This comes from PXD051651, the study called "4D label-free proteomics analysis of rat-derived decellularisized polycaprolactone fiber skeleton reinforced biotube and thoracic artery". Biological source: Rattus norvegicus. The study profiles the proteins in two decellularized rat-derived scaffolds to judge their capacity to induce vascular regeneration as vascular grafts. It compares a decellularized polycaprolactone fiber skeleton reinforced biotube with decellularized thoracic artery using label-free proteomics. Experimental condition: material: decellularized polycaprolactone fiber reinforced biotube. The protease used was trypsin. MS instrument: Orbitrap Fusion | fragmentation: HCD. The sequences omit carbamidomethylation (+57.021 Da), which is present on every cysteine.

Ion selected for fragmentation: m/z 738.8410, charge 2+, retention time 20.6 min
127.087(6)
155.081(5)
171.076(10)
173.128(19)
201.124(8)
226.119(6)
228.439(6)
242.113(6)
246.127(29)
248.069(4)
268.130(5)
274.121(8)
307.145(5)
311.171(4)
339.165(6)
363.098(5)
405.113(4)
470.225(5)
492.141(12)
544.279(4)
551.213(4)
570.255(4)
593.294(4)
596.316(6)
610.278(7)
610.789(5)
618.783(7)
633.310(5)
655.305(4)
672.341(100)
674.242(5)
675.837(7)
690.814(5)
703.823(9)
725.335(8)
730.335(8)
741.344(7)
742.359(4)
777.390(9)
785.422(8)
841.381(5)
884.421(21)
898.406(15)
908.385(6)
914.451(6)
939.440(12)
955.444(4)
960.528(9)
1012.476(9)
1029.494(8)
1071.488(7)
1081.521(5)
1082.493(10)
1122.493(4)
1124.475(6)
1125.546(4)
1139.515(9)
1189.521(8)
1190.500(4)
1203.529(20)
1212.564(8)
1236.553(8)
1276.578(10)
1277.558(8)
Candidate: SISCDEIPGQQSR
P(correct): 0.99
Chemical formula: C58H97N19O24S
Calculated mass: 1475.6675 Da
Precursor mass error: -0.0 ppm
Intensity explained: 36%
Bond coverage: 6 of 12
Protein's organism: Rattus norvegicus
Fragment annotation:
a2+: 173.128
b2+: 201.124
int. SCD: 363.098
int. SCDE: 492.141
y6-NH3+: 655.305
y6+: 672.341
b6-H2O+: 674.242
parent-NH3++: 730.335
y7+: 785.422
y8+: 914.451
y9-NH3+: 1012.476
y9+: 1029.494
y10+: 1189.521
y11+: 1276.578